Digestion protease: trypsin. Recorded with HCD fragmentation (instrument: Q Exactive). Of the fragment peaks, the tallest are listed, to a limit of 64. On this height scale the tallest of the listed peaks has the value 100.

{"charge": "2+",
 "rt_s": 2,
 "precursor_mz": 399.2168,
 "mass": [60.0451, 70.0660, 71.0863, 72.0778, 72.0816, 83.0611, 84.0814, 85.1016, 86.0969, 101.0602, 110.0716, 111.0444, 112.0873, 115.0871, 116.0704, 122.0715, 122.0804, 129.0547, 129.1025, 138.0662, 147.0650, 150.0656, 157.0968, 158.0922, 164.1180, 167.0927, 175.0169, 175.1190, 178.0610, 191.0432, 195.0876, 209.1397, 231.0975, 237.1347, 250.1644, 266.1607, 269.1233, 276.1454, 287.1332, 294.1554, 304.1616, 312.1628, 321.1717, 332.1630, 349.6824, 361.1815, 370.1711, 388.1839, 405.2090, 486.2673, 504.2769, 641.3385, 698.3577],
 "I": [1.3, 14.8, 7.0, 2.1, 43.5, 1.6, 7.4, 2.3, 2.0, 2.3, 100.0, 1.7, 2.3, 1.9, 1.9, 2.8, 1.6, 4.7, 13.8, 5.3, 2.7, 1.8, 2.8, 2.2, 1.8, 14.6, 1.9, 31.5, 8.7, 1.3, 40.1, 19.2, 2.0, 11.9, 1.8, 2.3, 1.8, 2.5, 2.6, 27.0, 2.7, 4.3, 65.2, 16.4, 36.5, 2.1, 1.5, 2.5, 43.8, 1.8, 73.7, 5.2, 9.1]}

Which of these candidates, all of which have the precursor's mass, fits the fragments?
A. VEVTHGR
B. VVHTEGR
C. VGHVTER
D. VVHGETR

(C)
The counts of b and y ions that match are 4 for A, 5 for B, 11 for C and 5 for D.

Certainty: very high
Assignments:
72.08,Imm-V
110.07,Imm-H
112.09,Imm-R-NH3
129.10,a2
157.10,b2
158.09,y1-NH3
167.09,int GH-CO
175.12,y1
195.09,int GH
209.14,int HV-CO
231.10,int TE
237.13,int HV
266.16,a3
276.15,b3-H2O
287.13,y2-NH3
294.16,b3
304.16,y2
312.16,b6++
321.17,y5++
349.68,y6++
388.18,y3-NH3
405.21,y3
486.27,y4-H2O
504.28,y4
641.34,y5
698.36,y6